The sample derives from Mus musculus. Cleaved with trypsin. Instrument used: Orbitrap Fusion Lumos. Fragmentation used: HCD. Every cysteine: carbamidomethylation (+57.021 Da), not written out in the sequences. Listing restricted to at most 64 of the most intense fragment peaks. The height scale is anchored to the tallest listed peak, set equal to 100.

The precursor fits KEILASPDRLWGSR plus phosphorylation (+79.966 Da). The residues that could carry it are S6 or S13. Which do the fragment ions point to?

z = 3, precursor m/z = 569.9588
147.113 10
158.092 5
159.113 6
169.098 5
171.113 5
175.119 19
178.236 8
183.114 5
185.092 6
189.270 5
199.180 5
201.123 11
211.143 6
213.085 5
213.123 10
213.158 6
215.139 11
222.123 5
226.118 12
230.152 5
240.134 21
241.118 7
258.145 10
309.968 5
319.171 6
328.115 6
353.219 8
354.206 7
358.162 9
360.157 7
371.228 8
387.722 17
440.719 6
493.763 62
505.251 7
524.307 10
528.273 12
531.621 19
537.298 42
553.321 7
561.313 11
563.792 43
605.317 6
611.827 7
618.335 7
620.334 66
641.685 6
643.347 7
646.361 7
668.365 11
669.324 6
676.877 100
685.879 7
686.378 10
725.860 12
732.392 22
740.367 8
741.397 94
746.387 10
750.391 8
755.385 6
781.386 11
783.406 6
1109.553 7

The site that agrees with y6^2+ at 387.722, y8^2+ at 493.763 and y4 at 505.251 is S6 and not S13. S6 is the site: KEILAS(ph)PDRLWGSR.

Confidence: very high, 99%
Matched peaks: y1 = 175.12 | y3 = 319.17 | y4 = 505.25 | y5 = 618.34 | y6^2+ = 387.72 | y8^2+ = 493.76 | y11^2+ = 669.32 | y12^2+ = 725.86 | b2 = 258.15 | b3 = 371.23 | y1-NH3 = 158.09 | y9-H3PO4^2+ = 528.27 | y10-H3PO4^2+ = 563.79 | y11-H3PO4^2+ = 620.33 | y12-H3PO4^2+ = 676.88 | y13-H3PO4^2+ = 741.40 | y13-H2O^2+ = 781.39 | b2-H2O = 240.13 | b2-NH3 = 241.12 | b3-H2O = 353.22 | b3-NH3 = 354.21 | b10-H3PO4^2+ = 553.32 | b11-H3PO4^2+ = 646.36 | a2 = 230.15 | p-H3PO4^3+ = 537.30 | int(PD-CO) = 185.09 | int(PD) = 213.09